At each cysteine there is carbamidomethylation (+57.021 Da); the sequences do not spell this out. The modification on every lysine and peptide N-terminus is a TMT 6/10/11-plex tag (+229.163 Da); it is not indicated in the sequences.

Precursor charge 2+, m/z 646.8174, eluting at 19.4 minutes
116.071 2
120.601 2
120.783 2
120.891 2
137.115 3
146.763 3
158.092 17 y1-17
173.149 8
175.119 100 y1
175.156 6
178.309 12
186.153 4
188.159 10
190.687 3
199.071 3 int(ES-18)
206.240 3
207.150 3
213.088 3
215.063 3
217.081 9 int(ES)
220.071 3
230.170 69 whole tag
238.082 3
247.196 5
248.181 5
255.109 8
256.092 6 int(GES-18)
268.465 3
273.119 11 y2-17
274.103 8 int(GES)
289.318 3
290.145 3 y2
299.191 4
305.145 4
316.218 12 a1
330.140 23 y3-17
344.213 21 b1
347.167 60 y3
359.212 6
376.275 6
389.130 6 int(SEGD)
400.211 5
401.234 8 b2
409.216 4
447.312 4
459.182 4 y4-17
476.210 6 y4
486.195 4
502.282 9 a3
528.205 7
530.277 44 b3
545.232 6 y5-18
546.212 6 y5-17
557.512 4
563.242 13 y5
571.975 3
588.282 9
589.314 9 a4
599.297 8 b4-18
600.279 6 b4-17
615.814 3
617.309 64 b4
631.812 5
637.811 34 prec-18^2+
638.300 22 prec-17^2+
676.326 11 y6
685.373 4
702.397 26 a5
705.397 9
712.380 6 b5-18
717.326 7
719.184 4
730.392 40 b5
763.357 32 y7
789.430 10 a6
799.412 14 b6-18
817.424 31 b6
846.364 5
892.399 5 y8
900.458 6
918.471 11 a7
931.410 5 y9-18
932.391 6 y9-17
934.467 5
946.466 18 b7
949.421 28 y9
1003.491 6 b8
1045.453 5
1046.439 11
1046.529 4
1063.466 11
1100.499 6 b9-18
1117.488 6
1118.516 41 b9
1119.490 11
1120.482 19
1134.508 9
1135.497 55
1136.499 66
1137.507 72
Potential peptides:
#1 NGESLSEGDR [99%]
Calculated mass: 1291.6207 Da
Mass error: -0.4 ppm
Intensity explained: 65%
Backbone bonds with an ion: 9 of 9
Residues whose order the peaks leave open: none

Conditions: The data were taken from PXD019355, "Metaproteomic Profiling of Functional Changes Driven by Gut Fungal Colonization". In terms of species, the sample is from Mus musculus. Conditions of this sample: material: jejunal tissue. Protease used: trypsin. Acquisition: HCD on Orbitrap Fusion Lumos.